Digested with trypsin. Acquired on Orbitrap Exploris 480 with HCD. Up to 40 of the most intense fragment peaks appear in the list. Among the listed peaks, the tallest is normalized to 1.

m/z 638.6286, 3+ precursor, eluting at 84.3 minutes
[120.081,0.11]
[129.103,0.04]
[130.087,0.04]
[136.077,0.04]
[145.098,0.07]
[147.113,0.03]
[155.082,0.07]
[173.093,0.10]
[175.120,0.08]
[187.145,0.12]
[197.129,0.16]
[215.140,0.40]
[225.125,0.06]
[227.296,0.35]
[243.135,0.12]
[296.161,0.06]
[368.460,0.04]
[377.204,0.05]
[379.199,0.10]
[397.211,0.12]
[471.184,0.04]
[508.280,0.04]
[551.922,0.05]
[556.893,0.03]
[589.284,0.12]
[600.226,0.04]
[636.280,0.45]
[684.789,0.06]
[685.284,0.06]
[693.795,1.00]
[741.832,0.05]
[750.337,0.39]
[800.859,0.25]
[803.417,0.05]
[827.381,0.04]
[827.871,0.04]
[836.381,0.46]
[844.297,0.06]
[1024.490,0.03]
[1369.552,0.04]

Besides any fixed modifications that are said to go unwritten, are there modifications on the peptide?
Yes. Reportable: deamidation on N6 and methylthio (MMTS) blocking on C15.

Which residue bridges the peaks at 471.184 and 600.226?
The two peaks differ by 129.042; this matches glutamate (E), residue mass 129.043.

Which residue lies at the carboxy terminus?
Residue: arginine (R).

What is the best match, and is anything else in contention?
1) ELATLN(deam)GTIRDEEFC(mmts)R (prob. 99%)

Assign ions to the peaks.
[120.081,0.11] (immonium F)
[129.103,0.04] (unassigned)
[130.087,0.04] (unassigned)
[136.077,0.04] (unassigned)
[145.098,0.07] (int(AT-CO))
[147.113,0.03] (unassigned)
[155.082,0.07] (int(AT-H2O))
[173.093,0.10] (int(AT))
[175.120,0.08] (y1)
[187.145,0.12] (unassigned)
[197.129,0.16] (unassigned)
[215.140,0.40] (a2)
[225.125,0.06] (b2-H2O)
[227.296,0.35] (unassigned)
[243.135,0.12] (b2)
[296.161,0.06] (b3-H2O)
[368.460,0.04] (unassigned)
[377.204,0.05] (unassigned)
[379.199,0.10] (unassigned)
[397.211,0.12] (b4-H2O)
[471.184,0.04] (y3)
[508.280,0.04] (unassigned)
[551.922,0.05] (unassigned)
[556.893,0.03] (unassigned)
[589.284,0.12] (unassigned)
[600.226,0.04] (y4)
[636.280,0.45] (y10++)
[684.789,0.06] (y11-H2O++)
[685.284,0.06] (y11-NH3++)
[693.795,1.00] (y11++)
[741.832,0.05] (unassigned)
[750.337,0.39] (y12++)
[800.859,0.25] (y13++)
[803.417,0.05] (unassigned)
[827.381,0.04] (y14-H2O++)
[827.871,0.04] (y14-NH3++)
[836.381,0.46] (y14++)
[844.297,0.06] (y6)
[1024.490,0.03] (unassigned)
[1369.552,0.04] (y11-NH3)

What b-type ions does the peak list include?
b2.